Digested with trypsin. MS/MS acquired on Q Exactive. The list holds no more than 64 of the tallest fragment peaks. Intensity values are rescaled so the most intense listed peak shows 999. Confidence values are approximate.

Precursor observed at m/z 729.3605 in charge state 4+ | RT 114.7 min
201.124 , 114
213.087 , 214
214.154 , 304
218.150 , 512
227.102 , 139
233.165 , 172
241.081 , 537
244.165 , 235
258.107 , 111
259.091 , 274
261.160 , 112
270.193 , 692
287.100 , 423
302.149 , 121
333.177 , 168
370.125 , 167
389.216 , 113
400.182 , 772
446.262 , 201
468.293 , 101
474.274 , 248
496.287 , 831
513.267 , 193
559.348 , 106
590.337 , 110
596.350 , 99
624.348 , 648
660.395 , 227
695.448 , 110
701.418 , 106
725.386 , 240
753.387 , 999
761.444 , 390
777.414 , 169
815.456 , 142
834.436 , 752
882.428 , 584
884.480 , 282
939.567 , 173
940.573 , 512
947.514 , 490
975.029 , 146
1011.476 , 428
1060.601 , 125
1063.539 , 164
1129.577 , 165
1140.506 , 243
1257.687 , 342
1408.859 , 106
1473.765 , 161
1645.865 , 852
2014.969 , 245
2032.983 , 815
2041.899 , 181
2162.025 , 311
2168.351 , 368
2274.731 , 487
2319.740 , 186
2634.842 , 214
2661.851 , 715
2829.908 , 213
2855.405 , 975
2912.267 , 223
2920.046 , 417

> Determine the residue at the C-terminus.
Lysine, i.e. K.

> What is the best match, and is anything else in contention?
RLPEQEEEEEEEEERVLTTLLDAK
Confidence: 0.99
Alternative assignments: nothing close

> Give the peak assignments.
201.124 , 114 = y2-NH3+
213.087 , 214 = unassigned
214.154 , 304 = unassigned
218.150 , 512 = y2+
227.102 , 139 = unassigned
233.165 , 172 = unassigned
241.081 , 537 = unassigned
244.165 , 235 = unassigned
258.107 , 111 = unassigned
259.091 , 274 = unassigned
261.160 , 112 = unassigned
270.193 , 692 = b2+
287.100 , 423 = unassigned
302.149 , 121 = unassigned
333.177 , 168 = y3+
370.125 , 167 = unassigned
389.216 , 113 = unassigned
400.182 , 772 = unassigned
446.262 , 201 = y4+
468.293 , 101 = a4+
474.274 , 248 = unassigned
496.287 , 831 = b4+
513.267 , 193 = unassigned
559.348 , 106 = y5+
590.337 , 110 = unassigned
596.350 , 99 = a5+
624.348 , 648 = b5+
660.395 , 227 = y6+
695.448 , 110 = unassigned
701.418 , 106 = unassigned
725.386 , 240 = unassigned
753.387 , 999 = b6+
761.444 , 390 = y7+
777.414 , 169 = unassigned
815.456 , 142 = unassigned
834.436 , 752 = unassigned
882.428 , 584 = b7+
884.480 , 282 = unassigned
939.567 , 173 = unassigned
940.573 , 512 = unassigned
947.514 , 490 = unassigned
975.029 , 146 = unassigned
1011.476 , 428 = b8+
1060.601 , 125 = unassigned
1063.539 , 164 = unassigned
1129.577 , 165 = unassigned
1140.506 , 243 = b9+
1257.687 , 342 = unassigned
1408.859 , 106 = unassigned
1473.765 , 161 = unassigned
1645.865 , 852 = y14+
2014.969 , 245 = y17-H2O+
2032.983 , 815 = y17+
2041.899 , 181 = unassigned
2162.025 , 311 = y18+
2168.351 , 368 = unassigned
2274.731 , 487 = unassigned
2319.740 , 186 = unassigned
2634.842 , 214 = unassigned
2661.851 , 715 = unassigned
2829.908 , 213 = unassigned
2855.405 , 975 = unassigned
2912.267 , 223 = unassigned
2920.046 , 417 = unassigned

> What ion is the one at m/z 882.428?
Ion b7+ is the peak at m/z 882.428: the first 7 residues (RLPEQEE), charge 1+.

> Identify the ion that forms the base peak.
At m/z 753.387: b6+, corresponding to the first 6 residues (RLPEQE), charge 1+.

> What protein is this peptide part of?
Protein phosphatase 1F (Ppm1f, Q9WVR7), residues 96 to 119.